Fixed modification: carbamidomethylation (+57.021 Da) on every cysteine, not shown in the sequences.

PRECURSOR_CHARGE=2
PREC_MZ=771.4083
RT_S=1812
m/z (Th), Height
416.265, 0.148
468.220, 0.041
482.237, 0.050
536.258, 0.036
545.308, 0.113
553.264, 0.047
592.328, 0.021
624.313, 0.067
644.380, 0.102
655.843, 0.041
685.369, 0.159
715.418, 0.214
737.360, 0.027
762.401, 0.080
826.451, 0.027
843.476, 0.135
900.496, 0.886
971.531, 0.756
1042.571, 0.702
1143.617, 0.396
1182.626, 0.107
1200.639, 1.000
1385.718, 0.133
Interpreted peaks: 416.265 y4; 482.237 b6-H2O; 545.308 y5; 624.313 b8-H2O; 644.380 y6; 655.843 y14-H2O²⁺; 715.418 y7; 762.401 precursor-H2O²⁺; 826.451 y8-NH3; 843.476 y8; 900.496 y9; 971.531 y10; 1042.571 y11; 1143.617 y12; 1182.626 y13-H2O; 1200.639 y13; 1385.718 y15
Best hit: GVGQGTAAGQAVEGIAR
Certainty: secure
Other candidates: none close
PTMs: none; Theoretical neutral mass: 1540.7958 Da; Precursor mass error: +4.1 ppm; Intensity explained: 94%; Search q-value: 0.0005; Specificity: one end was not made by the enzyme; Residues the ladder does not order: G1-V2, G3-Q4, G14-R17

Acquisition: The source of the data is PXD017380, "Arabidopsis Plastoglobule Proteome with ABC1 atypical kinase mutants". In terms of species, the sample is from Arabidopsis thaliana. Sample conditions: strain: Col-0; time: 2.5 weeks growth; medium: soil, 16 hour photoperiod. The protein sample was treated with trypsin for digestion. Measured on Q Exactive.